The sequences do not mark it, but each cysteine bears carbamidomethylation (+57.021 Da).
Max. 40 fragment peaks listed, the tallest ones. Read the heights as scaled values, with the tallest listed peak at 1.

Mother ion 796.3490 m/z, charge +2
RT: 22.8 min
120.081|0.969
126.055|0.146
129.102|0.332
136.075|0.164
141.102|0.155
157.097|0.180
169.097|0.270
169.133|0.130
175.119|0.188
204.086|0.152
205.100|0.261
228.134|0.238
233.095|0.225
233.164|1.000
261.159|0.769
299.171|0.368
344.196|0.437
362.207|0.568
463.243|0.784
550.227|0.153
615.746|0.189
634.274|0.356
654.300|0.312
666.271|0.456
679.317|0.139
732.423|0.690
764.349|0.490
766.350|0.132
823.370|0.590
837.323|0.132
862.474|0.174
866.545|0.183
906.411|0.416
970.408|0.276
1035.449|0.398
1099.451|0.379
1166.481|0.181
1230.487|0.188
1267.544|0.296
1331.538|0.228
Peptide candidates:
1. FLTMEM(+15.99)GSTDCRK - 0.99
Formula: C64H106N18O23S3 | Calculated monoisotopic mass: 1590.6840 Da | Precursor mass error: -0.4 ppm | Explained intensity: 73% | From protein: Cystatin-M (CST6, Q15828) | Residues: 88-100 | Species: Homo sapiens | Observed mass: 1590.683 Da | Residues whose order the peaks leave open: F1-L2, T9-D10, C11-K13
Explained peaks:
120.081|0.969 = Imm-F
126.055|0.146 = ?
129.102|0.332 = y(1)-H2O
136.075|0.164 = ?
141.102|0.155 = ?
157.097|0.180 = ?
169.097|0.270 = ?
169.133|0.130 = ?
175.119|0.188 = ?
204.086|0.152 = ?
205.100|0.261 = internal TM-CO
228.134|0.238 = ?
233.095|0.225 = internal TM
233.164|1.000 = a(2)
261.159|0.769 = b(2)
299.171|0.368 = ?
344.196|0.437 = b(3)-H2O
362.207|0.568 = b(3)
463.243|0.784 = y(3)
550.227|0.153 = y(9)++
615.746|0.189 = y(10)++
634.274|0.356 = y(11)-CH4SO++
654.300|0.312 = ?
666.271|0.456 = y(11)++
679.317|0.139 = y(5)
732.423|0.690 = ?
764.349|0.490 = prec-CH4SO++
766.350|0.132 = y(6)
823.370|0.590 = y(7)
837.323|0.132 = ?
862.474|0.174 = ?
866.545|0.183 = ?
906.411|0.416 = y(8)-CH4SO
970.408|0.276 = y(8)
1035.449|0.398 = y(9)-CH4SO
1099.451|0.379 = y(9)
1166.481|0.181 = ?
1230.487|0.188 = y(10)
1267.544|0.296 = y(11)-CH4SO
1331.538|0.228 = y(11)

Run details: The sample under study is from Homo sapiens. Fragmentation was done with HCD.